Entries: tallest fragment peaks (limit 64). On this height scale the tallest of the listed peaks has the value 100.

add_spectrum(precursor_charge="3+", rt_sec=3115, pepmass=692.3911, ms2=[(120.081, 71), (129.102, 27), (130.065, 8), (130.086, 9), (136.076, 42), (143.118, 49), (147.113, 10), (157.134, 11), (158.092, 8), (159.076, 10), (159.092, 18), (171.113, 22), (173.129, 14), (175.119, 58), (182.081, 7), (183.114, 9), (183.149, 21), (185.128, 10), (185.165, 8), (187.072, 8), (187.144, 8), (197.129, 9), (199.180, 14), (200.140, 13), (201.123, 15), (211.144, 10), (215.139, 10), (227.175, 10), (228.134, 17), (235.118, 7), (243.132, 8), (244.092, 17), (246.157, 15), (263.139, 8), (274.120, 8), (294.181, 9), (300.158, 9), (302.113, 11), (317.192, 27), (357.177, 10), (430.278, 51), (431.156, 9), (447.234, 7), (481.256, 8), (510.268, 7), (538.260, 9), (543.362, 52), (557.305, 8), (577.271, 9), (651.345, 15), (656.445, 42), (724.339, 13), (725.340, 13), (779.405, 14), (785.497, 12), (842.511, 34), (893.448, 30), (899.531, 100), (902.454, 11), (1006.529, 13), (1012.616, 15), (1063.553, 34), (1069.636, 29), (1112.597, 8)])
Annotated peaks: 143.118 (a2) | 157.134 (int. LA-CO) | 158.092 (y1-NH3) | 159.076 (int. GE-CO) | 171.113 (b2) | 175.119 (y1) | 185.128 (int. LA) | 187.072 (int. GE) | 199.180 (int. LL-CO) | 200.140 (int. NL-CO) | 215.139 (int. EL-CO) | 227.175 (int. LL) | 228.134 (int. NL) | 243.132 (int. EL) | 244.092 (int. GGE) | 246.157 (y2) | 300.158 (b3) | 317.192 (y3) | 357.177 (int. LGGE) | 430.278 (y4) | 510.268 (a5) | 538.260 (b5) | 543.362 (y5) | 651.345 (b6) | 656.445 (y6) | 779.405 (b7) | 842.511 (y8) | 893.448 (b8) | 899.531 (y9) | 1006.529 (b9) | 1012.616 (y10) | 1063.553 (b10) | 1069.636 (y11)
Best hit: AVETHLQNLGLGGELLLAAR
ID confidence: 99%
Molecular formula: C91H155N27O28; Mass error: -1.0 ppm; Explained intensity: 64%; Cleavages seen: 16 of 19; Precursor neutral mass: 2074.151 Da; Order not shown by the fragments: A1-V2, T4-H5, G13-E14

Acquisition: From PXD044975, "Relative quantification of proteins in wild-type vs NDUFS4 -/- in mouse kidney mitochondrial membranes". The sample derives from Mus musculus. Experimental condition: material: kidney mitochondrial membranes; genotype: wild type; health: healthy; time: age 4-5 weeks. The enzyme used for digestion was trypsin. Acquired on Q Exactive HF with HCD.